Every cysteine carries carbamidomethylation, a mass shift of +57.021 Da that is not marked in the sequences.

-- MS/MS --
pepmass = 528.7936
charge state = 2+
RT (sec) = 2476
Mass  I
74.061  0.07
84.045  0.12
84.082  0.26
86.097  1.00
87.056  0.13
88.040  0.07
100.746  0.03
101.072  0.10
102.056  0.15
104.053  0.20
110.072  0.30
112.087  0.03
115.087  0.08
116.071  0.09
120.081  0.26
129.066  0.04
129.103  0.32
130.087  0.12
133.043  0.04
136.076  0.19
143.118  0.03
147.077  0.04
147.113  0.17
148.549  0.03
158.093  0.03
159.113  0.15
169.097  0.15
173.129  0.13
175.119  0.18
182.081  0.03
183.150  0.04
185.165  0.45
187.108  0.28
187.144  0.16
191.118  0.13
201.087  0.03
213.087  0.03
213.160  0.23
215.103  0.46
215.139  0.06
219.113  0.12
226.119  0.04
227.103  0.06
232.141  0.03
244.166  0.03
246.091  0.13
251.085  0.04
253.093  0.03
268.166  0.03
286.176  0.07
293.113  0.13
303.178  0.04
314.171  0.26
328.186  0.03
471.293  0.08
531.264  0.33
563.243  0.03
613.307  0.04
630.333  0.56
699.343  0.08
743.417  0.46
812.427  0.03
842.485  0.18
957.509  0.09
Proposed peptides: {"VDVLVNNGAR": "99%"}
Modifications: none
Chemical formula: C44H77N15O15
Theoretical neutral mass: 1055.5724 Da
Mass error: +0.3 ppm
Explained intensity: 54%
Backbone bonds with an ion: 7 of 9
Neutral mass: 1055.573 Da
Fragment ions: 175.119 [y1 +R] | 303.178 [y3 +GA] | 531.264 [y5 +NN] | 630.333 [y6 +V] | 743.417 [y7 +L] | 842.485 [y8 +V] | 957.509 [y9 +D] | 215.103 [b2 +VD] | 314.171 [b3 +V] | 158.093 [y1-NH3] | 613.307 [y6-NH3] | 187.108 [a2] | 286.176 [a3] | 101.072 [internal-GA-CO] | 129.066 [internal-GA] | 185.165 [internal-VL-CO] | 213.160 [internal-VL] | 328.186 [internal-DVL] | 86.097 [imm. L/I] | 87.056 [imm. N] | 88.040 [imm. D] | 112.087 [imm. R-NH3]

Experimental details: The digestion used trypsin. Instrument | Q Exactive.